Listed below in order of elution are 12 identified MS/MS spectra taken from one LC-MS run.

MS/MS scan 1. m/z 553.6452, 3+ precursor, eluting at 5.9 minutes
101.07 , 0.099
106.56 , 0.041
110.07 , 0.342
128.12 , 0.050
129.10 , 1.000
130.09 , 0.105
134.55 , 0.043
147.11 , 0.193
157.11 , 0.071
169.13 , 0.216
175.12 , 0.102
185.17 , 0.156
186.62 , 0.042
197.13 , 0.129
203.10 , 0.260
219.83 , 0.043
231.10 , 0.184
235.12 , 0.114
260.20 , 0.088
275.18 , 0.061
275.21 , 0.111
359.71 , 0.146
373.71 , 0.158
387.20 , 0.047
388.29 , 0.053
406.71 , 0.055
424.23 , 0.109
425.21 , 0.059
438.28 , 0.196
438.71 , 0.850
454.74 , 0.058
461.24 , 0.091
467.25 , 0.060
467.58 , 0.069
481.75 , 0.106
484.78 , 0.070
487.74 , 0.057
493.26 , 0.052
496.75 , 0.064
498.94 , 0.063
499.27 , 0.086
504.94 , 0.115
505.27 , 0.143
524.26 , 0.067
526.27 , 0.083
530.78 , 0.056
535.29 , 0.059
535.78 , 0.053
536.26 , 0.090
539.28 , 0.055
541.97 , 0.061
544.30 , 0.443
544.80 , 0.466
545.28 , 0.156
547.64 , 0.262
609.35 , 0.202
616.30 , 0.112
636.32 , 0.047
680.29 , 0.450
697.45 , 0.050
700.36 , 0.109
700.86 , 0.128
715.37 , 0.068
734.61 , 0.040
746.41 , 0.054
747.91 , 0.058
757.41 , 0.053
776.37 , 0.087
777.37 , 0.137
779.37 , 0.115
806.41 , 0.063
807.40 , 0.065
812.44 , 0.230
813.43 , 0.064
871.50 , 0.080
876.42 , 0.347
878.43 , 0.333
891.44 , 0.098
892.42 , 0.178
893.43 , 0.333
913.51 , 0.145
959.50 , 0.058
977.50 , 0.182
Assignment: RPNLAGHTDATHKLK (0.99)
Mods: none; Monoisotopic mass: 1657.9012 Da; Cleavages seen: 7 of 14; Protein: Uncharacterized domain UPF0066, YaeB-like domain (DEACI_1298, A0A8S0Y2D2)
Matched peaks:
y1 147.11
y2 260.20
y3 388.29
y6 697.45
y8 913.51
b6 609.35
b7 746.41
b7++ 373.71
b8++ 424.23
b9++ 481.75
b12++ 636.32
b13++ 700.36
y1-H2O 129.10
y1-NH3 130.09
b5-NH3 535.29
b14-H2O++ 747.91
precursor-H2O+++ 547.64
immonium H 110.07
b13++ isotope 700.86

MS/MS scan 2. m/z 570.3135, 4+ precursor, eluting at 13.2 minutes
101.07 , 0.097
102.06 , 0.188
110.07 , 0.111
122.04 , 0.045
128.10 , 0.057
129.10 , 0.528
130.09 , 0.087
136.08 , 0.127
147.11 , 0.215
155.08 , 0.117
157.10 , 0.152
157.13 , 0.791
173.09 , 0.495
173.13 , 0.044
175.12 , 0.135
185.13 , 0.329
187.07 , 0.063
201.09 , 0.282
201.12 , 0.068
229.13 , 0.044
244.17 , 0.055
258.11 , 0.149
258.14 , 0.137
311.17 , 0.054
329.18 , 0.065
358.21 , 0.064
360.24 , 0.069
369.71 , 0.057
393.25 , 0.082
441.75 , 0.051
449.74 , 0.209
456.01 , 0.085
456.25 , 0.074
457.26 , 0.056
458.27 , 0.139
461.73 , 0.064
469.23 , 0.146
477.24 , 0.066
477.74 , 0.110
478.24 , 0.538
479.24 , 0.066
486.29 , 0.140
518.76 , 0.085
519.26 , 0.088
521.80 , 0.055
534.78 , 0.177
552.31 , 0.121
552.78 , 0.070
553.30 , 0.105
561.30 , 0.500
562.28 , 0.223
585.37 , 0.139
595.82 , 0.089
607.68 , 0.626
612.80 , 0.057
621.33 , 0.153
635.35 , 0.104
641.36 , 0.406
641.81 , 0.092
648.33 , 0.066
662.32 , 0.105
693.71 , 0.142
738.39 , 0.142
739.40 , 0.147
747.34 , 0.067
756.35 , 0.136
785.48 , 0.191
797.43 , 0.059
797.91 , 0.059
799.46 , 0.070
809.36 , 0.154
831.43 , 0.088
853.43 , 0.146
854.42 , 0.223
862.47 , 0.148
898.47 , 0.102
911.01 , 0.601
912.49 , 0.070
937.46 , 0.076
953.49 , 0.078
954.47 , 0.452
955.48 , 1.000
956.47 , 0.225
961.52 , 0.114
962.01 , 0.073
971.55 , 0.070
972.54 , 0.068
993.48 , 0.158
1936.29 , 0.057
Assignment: AEGVTPGVRPAGSGAGESLVKGGPK (0.99)
Mods: none; Monoisotopic mass: 2277.2077 Da; Cleavages seen: 12 of 24; Protein: Flavin reductase like domain protein (DEACI_0787, A0A8S0WQR3)
Matched peaks:
y1 147.11
y2 244.17
y4 358.21
y6 585.37
y8 785.48
y8++ 393.25
y10 971.55
y11++ 521.80
y19++ 862.47
y20++ 911.01
y20+++ 607.68
y21++ 961.52
y21+++ 641.36
b2 201.09
b3 258.11
y1-H2O 129.10
y1-NH3 130.09
a2 173.09
internal GVT 258.14
immonium E 102.06
Probably mixed in: RSTIYPQM[+15.9949]VGHTIAVHDGRK, charge 4, m/z 571.30; its peaks: y3 360.24, b4 458.27, b5 621.33, b8 993.48

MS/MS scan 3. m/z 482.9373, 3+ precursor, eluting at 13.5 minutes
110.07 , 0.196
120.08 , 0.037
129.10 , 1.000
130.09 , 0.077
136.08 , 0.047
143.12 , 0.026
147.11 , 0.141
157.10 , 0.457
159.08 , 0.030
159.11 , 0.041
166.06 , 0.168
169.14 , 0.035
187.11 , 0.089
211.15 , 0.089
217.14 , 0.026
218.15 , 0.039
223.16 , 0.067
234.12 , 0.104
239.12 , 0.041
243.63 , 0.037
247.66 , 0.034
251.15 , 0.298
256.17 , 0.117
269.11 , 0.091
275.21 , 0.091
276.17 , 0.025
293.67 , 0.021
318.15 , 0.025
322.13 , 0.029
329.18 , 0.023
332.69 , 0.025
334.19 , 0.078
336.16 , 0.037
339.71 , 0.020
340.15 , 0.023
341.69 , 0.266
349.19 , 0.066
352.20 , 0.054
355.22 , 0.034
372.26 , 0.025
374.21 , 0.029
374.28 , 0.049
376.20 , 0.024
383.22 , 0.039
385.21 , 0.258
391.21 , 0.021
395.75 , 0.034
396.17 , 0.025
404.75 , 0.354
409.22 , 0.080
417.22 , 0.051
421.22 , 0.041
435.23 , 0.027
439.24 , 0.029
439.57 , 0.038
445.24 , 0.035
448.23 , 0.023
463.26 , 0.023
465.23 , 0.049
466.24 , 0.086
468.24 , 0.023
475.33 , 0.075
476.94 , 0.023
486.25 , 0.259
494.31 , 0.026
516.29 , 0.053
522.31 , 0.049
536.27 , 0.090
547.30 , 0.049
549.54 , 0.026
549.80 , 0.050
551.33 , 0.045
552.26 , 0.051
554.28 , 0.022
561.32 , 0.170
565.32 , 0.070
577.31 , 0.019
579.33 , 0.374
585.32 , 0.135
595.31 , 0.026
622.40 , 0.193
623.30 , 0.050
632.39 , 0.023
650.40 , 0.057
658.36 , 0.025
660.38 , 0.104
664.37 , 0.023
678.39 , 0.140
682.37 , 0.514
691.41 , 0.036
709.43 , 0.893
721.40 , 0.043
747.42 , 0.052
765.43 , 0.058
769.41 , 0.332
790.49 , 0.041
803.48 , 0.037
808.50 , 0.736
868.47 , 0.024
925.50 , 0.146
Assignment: IHTGIGVSPVHMAK (0.99)
Mods: none; Monoisotopic mass: 1445.7813 Da; Cleavages seen: 12 of 13; Protein: 2-isopropylmalate synthase (leuA, A0A8S0XXB5)
Matched peaks:
y1 147.11
y2 218.15
y3 349.19
y4 486.25
y4++ 243.63
y5 585.32
y6 682.37
y6++ 341.69
y7 769.41
y7++ 385.21
y8 868.47
y9 925.50
b2 251.15
b3 352.20
b4 409.22
b5 522.31
b6 579.33
b7 678.39
b7++ 339.71
b8 765.43
b8++ 383.22
y1-H2O 129.10
y1-NH3 130.09
y7-H2O++ 376.20
y13-H2O++ 658.36
b3-H2O 334.19
b4-H2O 391.21
b6-H2O 561.32
b7-H2O 660.38
b8-H2O 747.42
b8-H2O++ 374.21
a2 223.16
a5 494.31
a6 551.33
precursor-H2O+++ 476.94
internal TGIG 329.18
internal SPVH 421.22
internal PVHM 465.23
internal PVHMA 536.27
immonium H 110.07
Probably mixed in: GVVSFTVKK, charge 2, m/z 482.80; its peaks: b2 157.10, b3 256.17, y2 275.21, y3 374.28, y4 475.33, y5 622.40, y6 709.43, y7 808.50

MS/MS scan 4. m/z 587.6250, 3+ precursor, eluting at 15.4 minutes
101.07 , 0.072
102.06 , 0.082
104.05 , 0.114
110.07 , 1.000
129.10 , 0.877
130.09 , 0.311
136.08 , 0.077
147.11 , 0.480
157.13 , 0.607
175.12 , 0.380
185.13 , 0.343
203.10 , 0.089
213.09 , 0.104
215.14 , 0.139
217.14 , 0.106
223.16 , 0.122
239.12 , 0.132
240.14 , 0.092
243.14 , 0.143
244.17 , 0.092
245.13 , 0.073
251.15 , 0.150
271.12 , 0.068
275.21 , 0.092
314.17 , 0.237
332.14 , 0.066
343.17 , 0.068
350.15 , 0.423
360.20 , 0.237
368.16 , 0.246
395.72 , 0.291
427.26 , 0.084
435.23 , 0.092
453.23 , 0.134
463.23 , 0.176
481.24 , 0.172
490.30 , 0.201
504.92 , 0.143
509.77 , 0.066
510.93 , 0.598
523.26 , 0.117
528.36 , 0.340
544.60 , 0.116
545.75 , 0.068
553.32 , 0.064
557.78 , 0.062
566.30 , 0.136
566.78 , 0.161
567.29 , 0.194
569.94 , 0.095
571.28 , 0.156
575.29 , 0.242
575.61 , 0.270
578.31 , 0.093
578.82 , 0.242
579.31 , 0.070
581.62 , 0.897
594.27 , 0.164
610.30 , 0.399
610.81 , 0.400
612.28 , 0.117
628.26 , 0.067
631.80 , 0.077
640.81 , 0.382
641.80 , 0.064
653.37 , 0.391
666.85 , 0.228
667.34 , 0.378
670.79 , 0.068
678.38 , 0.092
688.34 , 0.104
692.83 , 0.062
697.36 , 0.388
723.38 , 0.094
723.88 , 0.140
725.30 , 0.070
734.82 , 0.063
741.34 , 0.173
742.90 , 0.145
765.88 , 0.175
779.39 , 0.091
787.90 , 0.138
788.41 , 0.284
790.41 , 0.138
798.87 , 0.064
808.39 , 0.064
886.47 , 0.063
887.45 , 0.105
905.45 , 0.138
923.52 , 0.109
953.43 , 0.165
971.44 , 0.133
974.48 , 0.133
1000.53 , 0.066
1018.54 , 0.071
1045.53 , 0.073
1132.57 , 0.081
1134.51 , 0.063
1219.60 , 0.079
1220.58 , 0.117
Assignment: ETHLMMLDHYSQKK (0.99)
Mods: none; Monoisotopic mass: 1759.8386 Da; Cleavages seen: 11 of 13; Protein: Aldehyde dehydrogenase B (DEACI_0771, A0A8S0WW96)
Matched peaks:
y1 147.11
y2 275.21
y4 490.30
y5 653.37
y6 790.41
y6++ 395.72
y7 905.45
y7++ 453.23
y8 1018.54
y8++ 509.77
y9++ 575.29
y10++ 640.81
y11++ 697.36
y12++ 765.88
y12+++ 510.93
b3 368.16
b4 481.24
b5 612.28
b8 971.44
y1-H2O 129.10
y1-NH3 130.09
y7-H2O 887.45
y8-H2O 1000.53
y9-NH3 1132.57
y9-NH3++ 566.78
y10-H2O++ 631.80
y11-H2O++ 688.34
b2-H2O 213.09
b3-H2O 350.15
b4-H2O 463.23
b5-H2O 594.27
b6-H2O 725.30
b8-H2O 953.43
b9-H2O++ 545.75
b11-H2O++ 670.79
b12-H2O++ 734.82
b13-H2O++ 798.87
a1 102.06
a2 203.10
precursor-H2O+++ 581.62
internal LM-CO 217.14
internal HL-CO 223.16
internal TH 239.12
internal LM 245.13
internal HL 251.15
immonium Q 101.07
immonium M 104.05
immonium H 110.07
immonium Y 136.08
y9-NH3++ isotope 567.29
Probably mixed in: AIEILSSASDEDPKKR, charge 3, m/z 586.98; its peaks: y1 175.12, b2 185.13, b3 314.17, y4 528.36, y9 1045.53, y11 1219.60

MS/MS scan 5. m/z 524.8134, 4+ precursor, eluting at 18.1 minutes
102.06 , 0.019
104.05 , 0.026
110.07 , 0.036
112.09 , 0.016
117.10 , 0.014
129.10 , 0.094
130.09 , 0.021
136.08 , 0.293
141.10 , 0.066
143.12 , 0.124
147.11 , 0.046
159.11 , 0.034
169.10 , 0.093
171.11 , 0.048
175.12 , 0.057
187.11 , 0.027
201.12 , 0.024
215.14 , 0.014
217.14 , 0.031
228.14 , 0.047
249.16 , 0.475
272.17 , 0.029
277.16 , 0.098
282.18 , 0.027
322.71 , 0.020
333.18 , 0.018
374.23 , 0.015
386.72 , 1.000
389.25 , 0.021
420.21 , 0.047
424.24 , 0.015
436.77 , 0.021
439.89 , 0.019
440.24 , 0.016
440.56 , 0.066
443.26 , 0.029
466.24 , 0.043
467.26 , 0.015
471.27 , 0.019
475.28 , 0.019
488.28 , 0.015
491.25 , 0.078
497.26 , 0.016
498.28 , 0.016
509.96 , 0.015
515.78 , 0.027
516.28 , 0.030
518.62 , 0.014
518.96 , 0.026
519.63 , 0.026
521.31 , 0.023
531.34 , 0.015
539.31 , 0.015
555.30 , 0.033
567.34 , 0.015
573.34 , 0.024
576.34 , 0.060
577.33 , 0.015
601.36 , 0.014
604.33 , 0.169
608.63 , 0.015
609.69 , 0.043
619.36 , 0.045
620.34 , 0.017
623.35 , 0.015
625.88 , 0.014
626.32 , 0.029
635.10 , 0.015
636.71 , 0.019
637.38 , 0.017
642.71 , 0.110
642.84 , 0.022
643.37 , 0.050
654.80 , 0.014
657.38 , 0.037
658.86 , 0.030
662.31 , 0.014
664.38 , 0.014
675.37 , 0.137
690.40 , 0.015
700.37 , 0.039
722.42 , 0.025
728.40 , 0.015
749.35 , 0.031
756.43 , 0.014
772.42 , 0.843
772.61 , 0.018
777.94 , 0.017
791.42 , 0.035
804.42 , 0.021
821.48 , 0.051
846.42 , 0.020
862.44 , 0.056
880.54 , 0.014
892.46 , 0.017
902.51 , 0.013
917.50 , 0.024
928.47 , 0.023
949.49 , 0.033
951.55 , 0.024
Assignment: GIVLREPSVVAIDKTTNKR (0.90)
Mods: none; Monoisotopic mass: 2095.2113 Da; Cleavages seen: 7 of 18; Protein: Cell shape-determining protein MreB (mreB, A0A8S0W6C3)
Matched peaks:
y1 175.12
y5 619.36
y6++ 374.23
y8++ 488.28
y10++ 573.34
y16+++ 609.69
y17+++ 642.71
b2 171.11
a2 143.12
immonium E 102.06
immonium R-NH3 112.09
Probably mixed in: YLPALASGEK, charge 2, m/z 524.79; its peaks: y1 147.11, b2 277.16, y3 333.18, y4 420.21, y5 491.25, y6 604.33, y7 675.37, y8 772.42

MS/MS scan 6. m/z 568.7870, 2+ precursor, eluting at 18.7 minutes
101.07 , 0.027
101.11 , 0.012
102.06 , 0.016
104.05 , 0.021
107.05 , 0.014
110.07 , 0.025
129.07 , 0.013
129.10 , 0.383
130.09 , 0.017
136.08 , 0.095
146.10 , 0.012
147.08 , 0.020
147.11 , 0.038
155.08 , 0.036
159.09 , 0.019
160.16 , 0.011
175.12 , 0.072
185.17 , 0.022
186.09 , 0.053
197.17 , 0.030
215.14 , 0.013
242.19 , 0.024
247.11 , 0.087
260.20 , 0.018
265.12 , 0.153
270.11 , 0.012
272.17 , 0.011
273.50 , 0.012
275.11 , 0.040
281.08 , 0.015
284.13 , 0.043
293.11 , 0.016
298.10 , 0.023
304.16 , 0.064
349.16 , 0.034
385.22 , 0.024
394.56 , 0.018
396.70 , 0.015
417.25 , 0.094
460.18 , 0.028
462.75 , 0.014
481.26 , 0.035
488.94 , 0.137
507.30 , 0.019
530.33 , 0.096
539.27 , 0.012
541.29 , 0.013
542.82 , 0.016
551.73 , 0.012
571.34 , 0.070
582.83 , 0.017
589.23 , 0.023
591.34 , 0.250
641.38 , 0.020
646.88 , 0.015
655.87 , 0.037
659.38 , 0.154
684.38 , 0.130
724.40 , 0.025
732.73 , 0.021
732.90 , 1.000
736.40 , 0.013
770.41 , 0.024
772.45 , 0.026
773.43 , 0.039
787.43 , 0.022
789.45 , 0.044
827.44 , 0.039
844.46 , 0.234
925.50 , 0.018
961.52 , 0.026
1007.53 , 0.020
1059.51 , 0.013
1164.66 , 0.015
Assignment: EYGQELIER (0.99)
Mods: none; Monoisotopic mass: 1135.5510 Da; Cleavages seen: 8 of 8; Protein: AAA-ATPase-like protein (DEACI_1852, A0A8S0W7W1)
Matched peaks:
y1 175.12
y2 304.16
y3 417.25
y4 530.33
y5 659.38
y6 787.43
y7 844.46
y8 1007.53
b2 293.11
y6-NH3 770.41
y6-H2O++ 385.22
y7-NH3 827.44
b2-H2O 275.11
b4-H2O 460.18
b5-H2O 589.23
a1 102.06
a2 265.12
internal YGQ 349.16
immonium Q 101.07
immonium Y 136.08

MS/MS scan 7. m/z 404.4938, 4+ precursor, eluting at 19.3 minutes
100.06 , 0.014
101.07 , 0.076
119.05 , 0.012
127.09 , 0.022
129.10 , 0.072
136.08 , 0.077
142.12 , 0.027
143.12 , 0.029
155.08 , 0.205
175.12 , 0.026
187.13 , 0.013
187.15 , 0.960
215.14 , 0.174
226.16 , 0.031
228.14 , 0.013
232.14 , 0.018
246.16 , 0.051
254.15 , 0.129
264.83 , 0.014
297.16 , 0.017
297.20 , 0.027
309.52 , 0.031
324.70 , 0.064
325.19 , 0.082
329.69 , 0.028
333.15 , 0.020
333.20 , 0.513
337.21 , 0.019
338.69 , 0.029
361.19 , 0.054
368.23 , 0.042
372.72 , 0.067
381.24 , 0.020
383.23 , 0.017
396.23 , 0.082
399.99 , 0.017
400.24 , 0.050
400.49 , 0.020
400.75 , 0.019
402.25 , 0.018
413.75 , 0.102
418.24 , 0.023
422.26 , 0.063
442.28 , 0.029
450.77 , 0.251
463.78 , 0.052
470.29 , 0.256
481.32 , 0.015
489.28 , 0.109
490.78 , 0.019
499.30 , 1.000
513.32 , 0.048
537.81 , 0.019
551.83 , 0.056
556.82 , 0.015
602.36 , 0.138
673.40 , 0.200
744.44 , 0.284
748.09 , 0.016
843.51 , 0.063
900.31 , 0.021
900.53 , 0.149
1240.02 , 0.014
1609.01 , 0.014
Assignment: LRDKYLERVPLGR (0.90)
Mods: none; Monoisotopic mass: 1613.9366 Da; Cleavages seen: 7 of 12; Protein: 3-oxoacyl-[acyl-carrier-protein] reductase FabG (DEACI_1602, A0A8S0W7T6)
Matched peaks:
y1 175.12
y2 232.14
y4 442.28
y7++ 413.75
y8++ 470.29
y9++ 551.83
b4 513.32
b5++ 338.69
b8++ 537.81
b2-NH3++ 127.09
b5-H2O++ 329.69
precursor-H2O++++ 399.99
precursor-NH3++++ 400.24
immonium Y 136.08
Probably mixed in: TLPGVAALKDRA, charge 3, m/z 404.58; its peaks: b2 215.14, y2 246.16, y3 361.19, y4 489.28, y5 602.36, y6 673.40, y7 744.44, y8 843.51, y9 900.53

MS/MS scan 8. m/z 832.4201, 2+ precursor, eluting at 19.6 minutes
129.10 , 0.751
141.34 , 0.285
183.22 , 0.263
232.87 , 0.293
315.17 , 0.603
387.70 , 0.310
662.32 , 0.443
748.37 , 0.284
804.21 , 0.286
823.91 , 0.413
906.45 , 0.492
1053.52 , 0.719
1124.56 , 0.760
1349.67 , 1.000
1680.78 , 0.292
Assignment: KGEPQAFLMGNSATGR (0.90)
Mods: none; Monoisotopic mass: 1662.8148 Da; Cleavages seen: 5 of 15; Protein: Electron transfer flavoprotein subunit alpha (DEACI_0460, A0A8S0WVS4)
Matched peaks:
y7 662.32
y9 906.45
y10 1053.52
y11 1124.56
y13 1349.67
b3 315.17
precursor-NH3++ 823.91

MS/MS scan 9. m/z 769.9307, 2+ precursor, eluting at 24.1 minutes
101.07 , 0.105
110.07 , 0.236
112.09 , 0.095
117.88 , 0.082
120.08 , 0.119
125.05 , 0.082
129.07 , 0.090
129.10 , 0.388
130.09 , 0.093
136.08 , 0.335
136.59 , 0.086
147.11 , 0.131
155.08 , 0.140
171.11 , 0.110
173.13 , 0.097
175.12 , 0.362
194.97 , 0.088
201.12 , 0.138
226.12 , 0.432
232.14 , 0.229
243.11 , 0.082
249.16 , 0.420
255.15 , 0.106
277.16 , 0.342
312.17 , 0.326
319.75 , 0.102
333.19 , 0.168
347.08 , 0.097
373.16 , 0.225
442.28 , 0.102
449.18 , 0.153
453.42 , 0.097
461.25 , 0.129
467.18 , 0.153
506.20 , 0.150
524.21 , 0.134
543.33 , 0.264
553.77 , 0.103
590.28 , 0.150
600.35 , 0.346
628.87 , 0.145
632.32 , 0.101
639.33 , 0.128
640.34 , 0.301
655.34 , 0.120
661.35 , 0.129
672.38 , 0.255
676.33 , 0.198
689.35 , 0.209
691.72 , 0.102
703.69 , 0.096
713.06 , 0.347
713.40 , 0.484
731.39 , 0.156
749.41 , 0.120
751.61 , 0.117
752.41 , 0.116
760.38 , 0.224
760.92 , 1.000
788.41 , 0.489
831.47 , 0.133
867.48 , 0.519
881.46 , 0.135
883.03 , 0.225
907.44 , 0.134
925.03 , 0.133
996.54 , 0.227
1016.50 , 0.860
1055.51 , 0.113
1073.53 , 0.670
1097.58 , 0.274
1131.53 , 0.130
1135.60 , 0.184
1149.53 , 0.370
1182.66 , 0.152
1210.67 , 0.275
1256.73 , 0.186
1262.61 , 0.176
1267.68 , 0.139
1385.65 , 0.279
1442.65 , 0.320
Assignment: ISSVREPWAAIGPR (0.99)
Mods: none; Monoisotopic mass: 1537.8365 Da; Cleavages seen: 8 of 13; Protein: Prephenate dehydratase (pheA, A0A8S0Y2P9)
Matched peaks:
y1 175.12
y4 442.28
y9 996.54
y13++ 713.40
b2 201.12
b5 543.33
b6 672.38
b10 1097.58
b11 1210.67
b12 1267.68
y2-NH3 255.15
y3-NH3 312.17
y10-NH3 1135.60
y12-NH3++ 661.35
b6-NH3 655.34
b7-NH3 752.41
a2 173.13
precursor-H2O++ 760.92
immonium R-NH3 112.09

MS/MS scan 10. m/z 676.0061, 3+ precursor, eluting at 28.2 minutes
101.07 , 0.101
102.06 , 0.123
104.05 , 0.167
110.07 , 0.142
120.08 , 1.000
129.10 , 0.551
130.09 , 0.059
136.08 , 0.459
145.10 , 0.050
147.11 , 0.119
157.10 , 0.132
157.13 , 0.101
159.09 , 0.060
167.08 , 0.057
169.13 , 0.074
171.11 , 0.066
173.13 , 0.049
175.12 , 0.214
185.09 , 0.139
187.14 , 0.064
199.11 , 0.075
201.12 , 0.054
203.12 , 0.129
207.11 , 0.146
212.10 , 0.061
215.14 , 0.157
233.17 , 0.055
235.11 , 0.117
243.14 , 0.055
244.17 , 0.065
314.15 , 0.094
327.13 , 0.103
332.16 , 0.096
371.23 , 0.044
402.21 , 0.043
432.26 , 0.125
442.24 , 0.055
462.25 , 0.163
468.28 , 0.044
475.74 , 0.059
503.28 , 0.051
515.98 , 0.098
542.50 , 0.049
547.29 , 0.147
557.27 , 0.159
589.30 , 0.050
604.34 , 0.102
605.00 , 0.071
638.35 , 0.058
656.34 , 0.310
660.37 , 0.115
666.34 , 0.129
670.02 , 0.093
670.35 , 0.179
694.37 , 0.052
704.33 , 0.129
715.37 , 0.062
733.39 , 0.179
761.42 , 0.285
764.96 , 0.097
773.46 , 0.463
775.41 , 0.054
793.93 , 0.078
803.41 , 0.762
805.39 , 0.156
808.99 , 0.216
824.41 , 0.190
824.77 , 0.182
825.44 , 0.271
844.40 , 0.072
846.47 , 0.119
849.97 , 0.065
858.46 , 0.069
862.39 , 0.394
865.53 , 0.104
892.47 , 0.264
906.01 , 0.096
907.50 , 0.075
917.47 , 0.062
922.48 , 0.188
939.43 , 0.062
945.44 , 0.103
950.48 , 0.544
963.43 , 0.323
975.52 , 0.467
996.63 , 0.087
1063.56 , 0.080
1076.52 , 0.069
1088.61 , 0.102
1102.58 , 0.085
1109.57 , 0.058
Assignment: LRGDDVFFLTGTDENAQK (0.99)
Mods: none; Monoisotopic mass: 2024.9803 Da; Cleavages seen: 10 of 17; Protein: Methionine--tRNA ligase (metG, A0A8S0WVU4)
Matched peaks:
y1 147.11
y5 589.30
y6 704.33
y8 862.39
y9 963.43
y10 1076.52
b4 442.24
b5 557.27
b6 656.34
b7 803.41
b7++ 402.21
b8 950.48
b8++ 475.74
b9 1063.56
y1-H2O 129.10
y1-NH3 130.09
y9-H2O 945.44
internal NAQ 314.15
immonium Q 101.07
immonium E 102.06
immonium F 120.08
Probably mixed in: KIFSQELEIAPTPLHNKGTVLQLK, charge 4, m/z 676.89; its peaks: b6 733.39, b7 846.47, b8 975.52, b9 1088.61

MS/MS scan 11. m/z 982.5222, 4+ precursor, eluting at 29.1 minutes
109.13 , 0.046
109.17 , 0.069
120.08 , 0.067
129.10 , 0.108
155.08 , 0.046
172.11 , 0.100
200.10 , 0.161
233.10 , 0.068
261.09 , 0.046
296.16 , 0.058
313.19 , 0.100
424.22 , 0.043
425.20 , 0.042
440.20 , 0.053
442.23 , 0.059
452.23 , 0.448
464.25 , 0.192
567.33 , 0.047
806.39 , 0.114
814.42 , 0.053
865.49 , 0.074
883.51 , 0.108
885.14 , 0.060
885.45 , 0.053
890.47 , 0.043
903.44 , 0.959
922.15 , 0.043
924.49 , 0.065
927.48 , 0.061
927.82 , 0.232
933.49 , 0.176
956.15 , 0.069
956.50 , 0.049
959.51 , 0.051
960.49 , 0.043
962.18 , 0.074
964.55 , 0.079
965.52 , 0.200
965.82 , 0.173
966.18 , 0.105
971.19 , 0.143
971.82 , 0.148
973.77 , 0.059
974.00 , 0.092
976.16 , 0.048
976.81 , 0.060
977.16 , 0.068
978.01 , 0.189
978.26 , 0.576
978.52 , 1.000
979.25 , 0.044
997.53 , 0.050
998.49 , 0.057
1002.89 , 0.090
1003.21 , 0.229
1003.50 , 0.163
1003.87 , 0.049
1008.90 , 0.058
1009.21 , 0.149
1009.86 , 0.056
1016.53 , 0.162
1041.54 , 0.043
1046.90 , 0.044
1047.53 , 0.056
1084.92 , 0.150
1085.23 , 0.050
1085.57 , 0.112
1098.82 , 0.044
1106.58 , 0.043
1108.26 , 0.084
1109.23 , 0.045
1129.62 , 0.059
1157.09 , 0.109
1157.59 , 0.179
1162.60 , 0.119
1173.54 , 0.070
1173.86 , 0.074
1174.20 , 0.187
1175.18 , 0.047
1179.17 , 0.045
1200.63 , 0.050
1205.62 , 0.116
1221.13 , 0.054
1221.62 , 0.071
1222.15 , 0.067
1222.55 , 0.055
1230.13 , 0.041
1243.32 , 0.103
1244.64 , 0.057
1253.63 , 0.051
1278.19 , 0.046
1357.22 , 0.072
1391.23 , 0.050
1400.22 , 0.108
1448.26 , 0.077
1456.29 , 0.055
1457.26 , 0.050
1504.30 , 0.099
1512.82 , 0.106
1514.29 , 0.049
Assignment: QALEYAINKQDVLKTVNNRGVEANEILPPNMPGYK (0.99)
Mods: none; Monoisotopic mass: 3926.0360 Da; Cleavages seen: 18 of 34; Protein: Periplasmic oligopeptide-binding protein (DEACI_1014, A0A8S0WWL1)
Matched peaks:
y4 464.25
y7 806.39
y8++ 452.23
y9 1016.53
y10 1129.62
y20++ 1106.58
y21++ 1157.09
y22++ 1221.13
y22+++ 814.42
y24+++ 885.14
y26+++ 966.18
y28+++ 1046.90
y30+++ 1108.26
y31+++ 1162.60
y32+++ 1205.62
y33+++ 1243.32
b2 200.10
b3 313.19
b4 442.23
b8 903.44
b23++ 1278.19
b24+++ 890.47
b25+++ 933.49
b26++ 1456.29
b26+++ 971.19
b27++ 1512.82
b27+++ 1008.90
y1-H2O 129.10
b3-NH3 296.16
b4-H2O 424.22
b4-NH3 425.20
b8-H2O 885.45
b17-NH3++ 956.50
b25-NH3++ 1391.23
b27-NH3++ 1504.30
a2 172.11
precursor-H2O++++ 978.01
precursor-NH3++++ 978.26
internal PG 155.08
internal PPNM 440.20
precursor-NH3++++ isotope 978.52
y21++ isotope 1157.59

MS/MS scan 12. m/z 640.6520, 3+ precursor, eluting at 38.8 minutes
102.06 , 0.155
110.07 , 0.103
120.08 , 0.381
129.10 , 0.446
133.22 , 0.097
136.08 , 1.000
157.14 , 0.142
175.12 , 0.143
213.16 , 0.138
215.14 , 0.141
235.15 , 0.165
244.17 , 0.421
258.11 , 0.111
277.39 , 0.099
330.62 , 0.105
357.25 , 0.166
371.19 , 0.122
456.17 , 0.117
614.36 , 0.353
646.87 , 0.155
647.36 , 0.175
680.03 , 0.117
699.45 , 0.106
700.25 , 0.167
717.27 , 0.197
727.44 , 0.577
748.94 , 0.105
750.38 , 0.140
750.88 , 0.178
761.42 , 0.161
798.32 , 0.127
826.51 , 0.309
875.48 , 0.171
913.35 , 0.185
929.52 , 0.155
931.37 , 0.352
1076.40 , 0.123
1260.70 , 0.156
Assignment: QNTEEDVDYVLEQLPK (0.90)
Mods: none; Monoisotopic mass: 1918.9160 Da; Cleavages seen: 7 of 15; Protein: Cysteine desulfurase IscS (iscS, A0A8S0WNZ6)
Matched peaks:
y2 244.17
y3 357.25
y5 614.36
y6 727.44
y7 826.51
b6 717.27
b8 931.37
y1-H2O 129.10
b4-NH3 456.17
b6-NH3 700.25
b7-H2O 798.32
b8-H2O 913.35
internal VL 213.16
internal EQ 258.11
internal LEQ 371.19
immonium E 102.06
immonium Y 136.08

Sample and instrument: The sample analysed here came from Acididesulfobacillus acetoxydans. Cells sonicated, proteins reduced, alkylated, captured by protein aggregation capture, trypsin digested, C8 cleanup; nanoLC EASY-nLC1000 C18 50 min gradient, Orbitrap Exploris 480 DDA, MaxQuant LFQ. Sample conditions: strain: DSM 29876; material: cells; medium: anoxic basal medium with glycerol and yeast extract; time: mid-exponential phase; treatment: sulfate as electron acceptor (20 mM sulfate). Digestion of the proteins employed trypsin. Setup: Orbitrap Exploris 480, HCD.